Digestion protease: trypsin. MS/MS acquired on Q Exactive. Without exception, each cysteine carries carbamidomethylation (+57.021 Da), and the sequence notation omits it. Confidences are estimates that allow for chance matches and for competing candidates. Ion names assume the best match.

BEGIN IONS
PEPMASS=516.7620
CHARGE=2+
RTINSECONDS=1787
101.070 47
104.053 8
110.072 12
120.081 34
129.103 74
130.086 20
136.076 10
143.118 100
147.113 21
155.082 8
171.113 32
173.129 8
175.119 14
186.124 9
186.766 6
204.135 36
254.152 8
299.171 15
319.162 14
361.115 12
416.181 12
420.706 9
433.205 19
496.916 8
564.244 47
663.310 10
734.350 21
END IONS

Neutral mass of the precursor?
Neutral mass: 1031.509 Da; formula: (m/z − 1.00728) × 2.

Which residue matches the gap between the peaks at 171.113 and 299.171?
The match is glutamine (Q): gap 128.058, residue mass 128.059.

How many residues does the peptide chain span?
10 amino acid residues.

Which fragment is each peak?
m/z 147.113: y1
m/z 204.135: y2
m/z 319.162: y3
m/z 433.205: y4
m/z 564.244: y5
m/z 663.310: y6
m/z 734.350: y7
m/z 171.113: b2
m/z 299.171: b3
m/z 129.103: y1-H2O
m/z 130.086: y1-NH3
m/z 186.124: y2-H2O
m/z 416.181: y4-NH3
m/z 143.118: a2
m/z 361.115: internal MND
m/z 101.070: Q immonium
m/z 104.053: M immonium

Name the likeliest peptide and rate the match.
* GLQAVMNDGK (prob. 99%)

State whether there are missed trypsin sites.
No missed sites.